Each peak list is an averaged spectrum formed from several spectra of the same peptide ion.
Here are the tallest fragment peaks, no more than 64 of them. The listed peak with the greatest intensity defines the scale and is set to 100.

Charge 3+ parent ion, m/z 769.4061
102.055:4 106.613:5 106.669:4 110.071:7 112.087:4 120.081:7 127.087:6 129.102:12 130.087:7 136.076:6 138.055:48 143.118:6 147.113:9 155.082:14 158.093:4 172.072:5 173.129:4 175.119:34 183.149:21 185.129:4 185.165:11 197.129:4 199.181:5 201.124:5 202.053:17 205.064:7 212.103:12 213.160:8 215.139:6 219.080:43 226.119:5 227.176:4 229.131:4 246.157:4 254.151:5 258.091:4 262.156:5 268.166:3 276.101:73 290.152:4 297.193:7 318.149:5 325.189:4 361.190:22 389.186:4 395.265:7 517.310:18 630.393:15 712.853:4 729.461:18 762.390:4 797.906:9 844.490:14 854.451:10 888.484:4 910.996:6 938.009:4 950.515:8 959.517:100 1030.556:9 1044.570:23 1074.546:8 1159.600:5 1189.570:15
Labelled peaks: 112.087 (Imm-R-NH3), 155.082 (b2-CH4SO), 158.093 (y1-NH3), 175.119 (y1), 185.129 (internal LA), 185.165 (internal VI-CO), 197.129 (internal TL-H2O), 199.181 (internal LL-CO), 205.064 (internal M[+15.9949]G), 212.103 (b3-CH4SO), 213.160 (internal VI), 215.139 (internal TL), 219.080 (b2), 227.176 (internal LL), 229.131 (y2-NH3), 246.157 (y2), 258.091 (b3-H2O), 268.166 (internal GLP), 276.101 (b3), 318.149 (internal M[+15.9949]GL), 325.189 (b4-CH4SO), 361.190 (a4), 389.186 (b4), 395.265 (internal PLLA), 517.310 (y5), 630.393 (y6), 712.853 (y14++), 729.461 (y7), 762.390 (y15++), 797.906 (y16++), 844.490 (y8), 854.451 (y17++), 910.996 (y18++), 950.515 (y19-H2O++), 959.517 (y9), 1030.556 (y10), 1044.570 (y21++)
Proposed peptide: AM[+15.9949]GLPLLAVSGVEADDVIGTLAR with a sodium ion in place of a proton (+21.982 Da) (unlocalised) (prob. 99%)
Protein: DNA polymerase I (polA, P00582)

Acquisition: The sample under study is from Escherichia coli. Fragmentation technique: HCD.